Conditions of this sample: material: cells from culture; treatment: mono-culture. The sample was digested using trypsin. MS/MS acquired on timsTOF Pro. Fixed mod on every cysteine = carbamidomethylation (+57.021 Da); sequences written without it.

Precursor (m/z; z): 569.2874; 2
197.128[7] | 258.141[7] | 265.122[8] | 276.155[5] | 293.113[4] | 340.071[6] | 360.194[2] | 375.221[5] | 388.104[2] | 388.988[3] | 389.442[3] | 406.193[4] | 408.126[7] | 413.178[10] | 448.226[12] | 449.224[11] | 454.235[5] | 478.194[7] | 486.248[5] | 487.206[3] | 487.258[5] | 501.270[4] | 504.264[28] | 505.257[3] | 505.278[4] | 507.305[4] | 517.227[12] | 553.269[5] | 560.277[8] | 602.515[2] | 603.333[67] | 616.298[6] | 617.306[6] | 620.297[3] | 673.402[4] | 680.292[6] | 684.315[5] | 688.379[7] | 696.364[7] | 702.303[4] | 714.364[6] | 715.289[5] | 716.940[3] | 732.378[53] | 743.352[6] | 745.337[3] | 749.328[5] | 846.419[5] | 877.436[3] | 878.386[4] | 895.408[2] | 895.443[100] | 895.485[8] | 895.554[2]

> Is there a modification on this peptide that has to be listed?
No modification to report.

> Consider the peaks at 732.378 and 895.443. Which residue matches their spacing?
A residue mass of 163.063, that of tyrosine (Y), matches the observed gap of 163.065.

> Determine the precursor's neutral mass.
1136.560 Da, the result of (m/z minus 1.00728) times 2.

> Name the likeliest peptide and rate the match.
ELYEVEVEK
Confidence: 0.99

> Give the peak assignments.
276.155 [y2], 375.221 [y3], 504.264 [y4], 603.333 [y5], 732.378 [y6], 895.443 [y7], 448.226 [y7^2], 406.193 [b3], 258.141 [y2-18], 486.248 [y4-18], 714.364 [y6-18], 877.436 [y7-18], 517.227 [b4-18], 616.298 [b5-18], 745.337 [b6-18], 560.277 [parent-18^2], 293.113 [internal-YE]